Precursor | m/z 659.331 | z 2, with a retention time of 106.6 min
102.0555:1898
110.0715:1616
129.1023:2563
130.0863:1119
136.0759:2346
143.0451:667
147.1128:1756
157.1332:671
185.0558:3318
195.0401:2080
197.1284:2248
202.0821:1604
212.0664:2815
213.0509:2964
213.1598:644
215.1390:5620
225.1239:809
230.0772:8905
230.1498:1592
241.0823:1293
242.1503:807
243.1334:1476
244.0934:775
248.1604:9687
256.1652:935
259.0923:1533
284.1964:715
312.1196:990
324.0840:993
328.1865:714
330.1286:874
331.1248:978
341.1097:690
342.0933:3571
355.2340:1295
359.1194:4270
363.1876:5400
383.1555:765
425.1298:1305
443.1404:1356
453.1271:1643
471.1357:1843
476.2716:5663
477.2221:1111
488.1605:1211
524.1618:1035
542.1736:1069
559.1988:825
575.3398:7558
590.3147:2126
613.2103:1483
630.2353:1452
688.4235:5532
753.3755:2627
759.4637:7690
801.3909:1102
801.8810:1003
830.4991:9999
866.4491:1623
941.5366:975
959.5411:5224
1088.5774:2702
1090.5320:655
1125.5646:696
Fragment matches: y(1) at 147.1128, y(2) at 248.1604, y(3) at 363.1876, y(4) at 476.2716, y(5) at 575.3398, y(6) at 688.4235, y(7) at 759.4637, y(8) at 830.4991, y(9) at 959.5411, y(10) at 1088.5774, b(2) at 230.0772, b(3) at 359.1194, b(4) at 488.1605, b(5) at 559.1988, b(6) at 630.2353, y(1)-H2O at 129.1023, y(1)-NH3 at 130.0863, y(2)-H2O at 230.1498, y(9)-H2O at 941.5366, b(2)-H2O at 212.0664, b(2)-NH3 at 213.0509, b(3)-H2O at 341.1097, b(3)-NH3 at 342.0933, b(4)-NH3 at 471.1357, b(5)-NH3 at 542.1736, b(6)-NH3 at 613.2103, a(2) at 202.0821, a(3) at 331.1248, internal-LV at 213.1598, internal-EE-H2O at 241.0823, internal-NE at 244.0934, internal-AAL at 256.1652, internal-EE at 259.0923, internal-ALV at 284.1964, internal-EEA-H2O at 312.1196, internal-VLD at 328.1865, internal-EEA at 330.1286, internal-AALV at 355.2340, Imm-E at 102.0555
Possible identities:
1) DNEEAALVLDTK 50%
2) DNEEAAIVLDTK 50%
I/L variants: identical fragment masses.

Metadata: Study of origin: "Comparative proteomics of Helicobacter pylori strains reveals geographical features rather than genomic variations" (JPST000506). Sample conditions: organism: Helicobacter pylori. The enzyme used for digestion was trypsin.